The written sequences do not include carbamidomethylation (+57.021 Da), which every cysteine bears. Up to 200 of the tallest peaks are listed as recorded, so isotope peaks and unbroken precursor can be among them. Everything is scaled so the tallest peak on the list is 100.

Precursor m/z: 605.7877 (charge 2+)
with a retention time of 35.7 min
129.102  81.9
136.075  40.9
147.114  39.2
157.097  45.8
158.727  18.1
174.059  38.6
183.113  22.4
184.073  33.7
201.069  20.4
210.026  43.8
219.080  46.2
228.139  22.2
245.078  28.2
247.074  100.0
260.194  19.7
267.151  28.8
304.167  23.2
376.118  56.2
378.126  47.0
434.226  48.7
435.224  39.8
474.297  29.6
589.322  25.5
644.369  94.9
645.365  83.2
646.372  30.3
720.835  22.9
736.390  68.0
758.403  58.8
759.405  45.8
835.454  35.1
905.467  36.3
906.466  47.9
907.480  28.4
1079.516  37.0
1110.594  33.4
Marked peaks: 129.102 [y1-H2O] | 147.114 [y1] | 219.080 [a2] | 247.074 [b2] | 260.194 [y2] | 376.118 [b3] | 474.297 [y4] | 589.322 [y5] | 736.390 [y6] | 835.454 [y7] | 1079.516 [y9]
Candidate: MDEVFDDVLK 0.99
PTMs: none | Elemental formula: C53H83N11O19S | Precursor mass error: +1.7 ppm | Matched intensity: 35% | Backbone bonds with an ion: 8 of 9 | Neutral mass: 1209.561 Da

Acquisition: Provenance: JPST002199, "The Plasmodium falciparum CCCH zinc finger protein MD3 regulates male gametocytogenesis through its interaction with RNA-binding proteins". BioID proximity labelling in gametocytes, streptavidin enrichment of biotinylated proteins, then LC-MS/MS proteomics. Conditions of this sample: organism: Plasmodium falciparum. Proteolysis was carried out with trypsin. How were the ions fragmented? By HCD.